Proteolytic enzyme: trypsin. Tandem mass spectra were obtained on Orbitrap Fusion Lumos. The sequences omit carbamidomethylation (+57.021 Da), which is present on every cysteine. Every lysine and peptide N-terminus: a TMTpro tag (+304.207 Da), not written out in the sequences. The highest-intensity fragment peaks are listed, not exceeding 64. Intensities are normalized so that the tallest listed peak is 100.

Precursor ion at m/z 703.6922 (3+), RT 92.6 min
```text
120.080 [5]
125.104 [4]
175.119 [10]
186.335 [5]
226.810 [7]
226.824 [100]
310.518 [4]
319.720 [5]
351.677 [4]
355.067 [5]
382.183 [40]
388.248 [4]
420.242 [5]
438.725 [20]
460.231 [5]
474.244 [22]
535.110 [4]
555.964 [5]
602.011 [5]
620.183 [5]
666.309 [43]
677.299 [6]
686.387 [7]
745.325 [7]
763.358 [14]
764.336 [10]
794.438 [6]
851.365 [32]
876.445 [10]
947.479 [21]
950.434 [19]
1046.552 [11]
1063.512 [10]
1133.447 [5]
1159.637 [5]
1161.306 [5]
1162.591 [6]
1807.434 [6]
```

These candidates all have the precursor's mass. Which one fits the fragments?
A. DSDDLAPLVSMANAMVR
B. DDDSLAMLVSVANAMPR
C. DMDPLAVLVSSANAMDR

Choice C (DMDPLAVLVSSANAMDR).

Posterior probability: 99%
Fragment annotation: 666.309 b3 | 851.365 y8 | 947.479 b6 | 950.434 y9 | 763.358 b4 | 1046.552 b7 | 175.119 y1 | 1063.512 y10 | 876.445 b5 | 764.336 y7 | 677.299 y6 | 1162.591 y11 | 1159.637 b8 | 420.242 b1